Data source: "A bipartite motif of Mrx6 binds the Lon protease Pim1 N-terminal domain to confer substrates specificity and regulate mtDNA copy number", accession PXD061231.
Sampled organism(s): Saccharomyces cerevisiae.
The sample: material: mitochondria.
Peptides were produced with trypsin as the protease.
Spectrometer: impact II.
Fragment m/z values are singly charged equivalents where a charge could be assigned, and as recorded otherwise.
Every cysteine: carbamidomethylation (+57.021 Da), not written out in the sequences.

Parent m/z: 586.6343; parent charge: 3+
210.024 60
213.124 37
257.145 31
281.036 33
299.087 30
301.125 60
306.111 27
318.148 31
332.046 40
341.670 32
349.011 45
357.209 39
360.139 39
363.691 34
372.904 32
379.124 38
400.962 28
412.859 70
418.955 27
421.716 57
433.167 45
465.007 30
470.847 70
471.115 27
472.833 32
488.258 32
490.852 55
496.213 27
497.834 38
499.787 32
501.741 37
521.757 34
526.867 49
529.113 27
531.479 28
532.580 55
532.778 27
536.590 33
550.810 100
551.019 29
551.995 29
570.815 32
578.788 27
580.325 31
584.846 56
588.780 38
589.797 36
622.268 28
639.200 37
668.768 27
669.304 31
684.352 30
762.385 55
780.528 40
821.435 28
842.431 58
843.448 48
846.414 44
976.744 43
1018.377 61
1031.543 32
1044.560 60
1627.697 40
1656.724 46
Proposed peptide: KVVTNDNAAPEQMVNK
ID confidence: low, 60%
Not ruled out: none
Neutral mass: 1756.881 Da
What each peak is:
210.024 60 n/a
213.124 37 n/a
257.145 31 n/a
281.036 33 n/a
299.087 30 n/a
301.125 60 n/a
306.111 27 n/a
318.148 31 n/a
332.046 40 n/a
341.670 32 n/a
349.011 45 n/a
357.209 39 n/a
360.139 39 n/a
363.691 34 n/a
372.904 32 n/a
379.124 38 n/a
400.962 28 n/a
412.859 70 n/a
418.955 27 n/a
421.716 57 b8++
433.167 45 n/a
465.007 30 n/a
470.847 70 n/a
471.115 27 n/a
472.833 32 n/a
488.258 32 n/a
490.852 55 n/a
496.213 27 n/a
497.834 38 n/a
499.787 32 n/a
501.741 37 n/a
521.757 34 n/a
526.867 49 n/a
529.113 27 n/a
531.479 28 n/a
532.580 55 n/a
532.778 27 n/a
536.590 33 n/a
550.810 100 n/a
551.019 29 n/a
551.995 29 n/a
570.815 32 n/a
578.788 27 n/a
580.325 31 n/a
584.846 56 n/a
588.780 38 n/a
589.797 36 n/a
622.268 28 n/a
639.200 37 n/a
668.768 27 n/a
669.304 31 n/a
684.352 30 n/a
762.385 55 n/a
780.528 40 n/a
821.435 28 n/a
842.431 58 b8
843.448 48 n/a
846.414 44 n/a
976.744 43 n/a
1018.377 61 n/a
1031.543 32 n/a
1044.560 60 n/a
1627.697 40 n/a
1656.724 46 n/a